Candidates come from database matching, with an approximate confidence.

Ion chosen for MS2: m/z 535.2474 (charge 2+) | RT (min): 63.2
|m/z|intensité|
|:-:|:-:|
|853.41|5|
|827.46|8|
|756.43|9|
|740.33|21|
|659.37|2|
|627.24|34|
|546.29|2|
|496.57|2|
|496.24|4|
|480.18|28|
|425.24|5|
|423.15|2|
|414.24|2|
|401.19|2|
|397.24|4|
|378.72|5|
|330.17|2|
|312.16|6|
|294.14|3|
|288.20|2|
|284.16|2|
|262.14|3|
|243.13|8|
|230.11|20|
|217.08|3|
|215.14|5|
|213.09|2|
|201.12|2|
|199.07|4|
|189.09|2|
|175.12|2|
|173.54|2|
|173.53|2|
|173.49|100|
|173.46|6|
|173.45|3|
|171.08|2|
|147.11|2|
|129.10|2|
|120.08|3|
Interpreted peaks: imm. F (120.08), y1-H2O (129.10), y1 (147.11), a2 (189.09), b2-H2O (199.07), b2 (217.08), y2 (262.14), b3-H2O (312.16), b3 (330.17), y3 (423.15), b4-H2O (425.24), y4 (480.18), y5 (627.24), y6 (740.33), y7 (853.41)
Putative peptide: ESILFGC(+58.01)DK (confidence 0.99)
PTMs: carboxymethylation on C7
Precursor error: +0.5 ppm

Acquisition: The biological source of the sample is Sus scrofa. Vocal fold dECM made by NaCl lysis, nuclease and isopropanol washes, then cryomilling. Lysates run as a single stacking gel band, reduced with DTT, alkylated with iodoacetic acid, trypsin digested. Nano-LC C18 3 h gradient, Orbitrap Fusion, HCD top speed. Recorded for this sample: material: small intestinal submucosa; treatment: decellularized (commercial). Peptides were produced with trypsin as the protease. Which instrument? Orbitrap Fusion.